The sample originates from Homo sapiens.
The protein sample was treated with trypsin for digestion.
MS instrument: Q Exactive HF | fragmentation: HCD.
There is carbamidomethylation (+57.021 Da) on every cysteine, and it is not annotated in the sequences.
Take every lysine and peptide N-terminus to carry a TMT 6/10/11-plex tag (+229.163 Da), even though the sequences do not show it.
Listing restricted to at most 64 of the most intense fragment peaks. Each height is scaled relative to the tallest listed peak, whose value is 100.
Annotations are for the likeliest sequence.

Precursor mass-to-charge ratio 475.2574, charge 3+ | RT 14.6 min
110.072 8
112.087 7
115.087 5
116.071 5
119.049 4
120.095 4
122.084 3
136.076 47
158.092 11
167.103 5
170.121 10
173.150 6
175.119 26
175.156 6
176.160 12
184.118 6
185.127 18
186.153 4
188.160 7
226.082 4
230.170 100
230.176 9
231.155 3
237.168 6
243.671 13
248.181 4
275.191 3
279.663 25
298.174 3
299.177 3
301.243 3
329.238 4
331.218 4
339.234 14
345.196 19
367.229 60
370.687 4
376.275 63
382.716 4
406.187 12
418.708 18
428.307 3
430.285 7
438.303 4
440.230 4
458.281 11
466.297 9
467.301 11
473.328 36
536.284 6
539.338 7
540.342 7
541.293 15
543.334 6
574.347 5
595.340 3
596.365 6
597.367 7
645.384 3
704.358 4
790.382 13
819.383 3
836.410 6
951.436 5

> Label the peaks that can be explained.
376.275 [y1+], 473.328 [y2+], 237.168 [y2++], 279.663 [b3++], 836.410 [b5+], 418.708 [b5++], 951.436 [b6+], 541.293 [b3-NH3+], 704.358 [b4-NH3+], 819.383 [b5-NH3+], 112.087 [imm(R-NH3)], 136.076 [imm(Y)], 230.170 [tag ion]

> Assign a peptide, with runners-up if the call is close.
RGDYDDPK, 0.95